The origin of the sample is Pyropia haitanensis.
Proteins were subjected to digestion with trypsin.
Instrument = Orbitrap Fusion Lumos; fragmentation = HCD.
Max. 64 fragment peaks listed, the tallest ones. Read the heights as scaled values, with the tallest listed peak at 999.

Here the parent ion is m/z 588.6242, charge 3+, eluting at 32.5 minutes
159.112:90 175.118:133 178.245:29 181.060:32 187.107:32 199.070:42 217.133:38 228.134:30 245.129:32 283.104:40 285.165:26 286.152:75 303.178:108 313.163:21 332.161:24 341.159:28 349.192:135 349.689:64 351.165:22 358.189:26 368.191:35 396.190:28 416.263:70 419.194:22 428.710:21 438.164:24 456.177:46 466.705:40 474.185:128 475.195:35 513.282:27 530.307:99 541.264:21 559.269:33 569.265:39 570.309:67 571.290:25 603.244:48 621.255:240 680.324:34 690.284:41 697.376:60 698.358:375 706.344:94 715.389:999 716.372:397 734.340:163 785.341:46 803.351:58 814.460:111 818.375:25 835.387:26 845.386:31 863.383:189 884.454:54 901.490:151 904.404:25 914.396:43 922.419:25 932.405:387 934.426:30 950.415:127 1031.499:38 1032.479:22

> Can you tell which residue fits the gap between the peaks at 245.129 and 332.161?
The distance between the peaks is 87.032, which fits the residue mass of serine (S), 87.032.

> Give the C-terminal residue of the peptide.
It is arginine (R).

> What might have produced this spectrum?
FPSSSDLESVQGNIQR [confident]

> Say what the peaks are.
{"159.112": "internal SV-CO", "175.118": "y1", "187.107": "internal SV", "217.133": "a2", "228.134": "internal VQ", "245.129": "b2", "286.152": "y2-NH3", "303.178": "y2", "332.161": "b3", "349.689": "y6-NH3++", "416.263": "y3", "419.194": "b4", "474.185": "internal PSSSD", "513.282": "y4-NH3", "530.307": "y4", "570.309": "y5-NH3", "603.244": "b6-H2O", "621.255": "b6", "698.358": "y6-NH3", "706.344": "a7", "715.389": "y6", "734.340": "b7", "814.460": "y7", "835.387": "a8", "863.383": "b8", "884.454": "y8-NH3", "901.490": "y8", "922.419": "a9", "932.405": "b9-H2O", "950.415": "b9"}

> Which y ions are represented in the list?
y1, y2, y3, y4, y6, y7 and y8.